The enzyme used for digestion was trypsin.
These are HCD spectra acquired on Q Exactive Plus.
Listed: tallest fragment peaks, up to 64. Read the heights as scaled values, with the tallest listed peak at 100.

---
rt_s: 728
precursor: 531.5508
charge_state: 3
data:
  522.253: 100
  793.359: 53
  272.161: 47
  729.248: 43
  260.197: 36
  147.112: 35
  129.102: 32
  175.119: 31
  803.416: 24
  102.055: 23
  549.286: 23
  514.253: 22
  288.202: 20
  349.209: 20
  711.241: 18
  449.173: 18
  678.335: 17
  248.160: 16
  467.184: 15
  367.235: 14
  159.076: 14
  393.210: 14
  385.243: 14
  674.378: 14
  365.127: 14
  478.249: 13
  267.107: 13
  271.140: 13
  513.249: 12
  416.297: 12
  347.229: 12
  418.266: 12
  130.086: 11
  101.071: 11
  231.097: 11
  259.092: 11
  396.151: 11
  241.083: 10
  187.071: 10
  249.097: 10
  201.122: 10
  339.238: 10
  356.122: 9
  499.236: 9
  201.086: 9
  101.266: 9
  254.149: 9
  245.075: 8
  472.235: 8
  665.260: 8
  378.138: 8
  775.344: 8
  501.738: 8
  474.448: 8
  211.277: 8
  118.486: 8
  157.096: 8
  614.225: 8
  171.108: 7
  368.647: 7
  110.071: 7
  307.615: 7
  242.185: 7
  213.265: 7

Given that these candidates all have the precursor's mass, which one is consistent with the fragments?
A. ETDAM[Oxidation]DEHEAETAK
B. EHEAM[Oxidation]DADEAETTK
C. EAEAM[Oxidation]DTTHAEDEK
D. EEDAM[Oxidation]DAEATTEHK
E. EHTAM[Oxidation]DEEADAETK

Select B (EHEAM[Oxidation]DADEAETTK).

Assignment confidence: near certain, 99%
Fragment matches: {"793.359": "y(7)", "729.248": "b(6)", "147.112": "y(1)", "129.102": "y(1)-H2O", "102.055": "a(1)", "549.286": "y(5)", "349.209": "y(3)", "711.241": "b(6)-H2O", "449.173": "b(4)-H2O", "678.335": "y(6)", "248.160": "y(2)", "467.184": "b(4)", "365.127": "b(6)^2+", "478.249": "y(4)", "267.107": "b(2)", "130.086": "y(1)-NH3", "396.151": "b(3)", "249.097": "b(2)-H2O", "356.122": "b(6)-H2O^2+", "378.138": "b(3)-H2O", "775.344": "y(7)-H2O", "614.225": "b(5)", "110.071": "Imm-H", "307.615": "b(5)^2+"}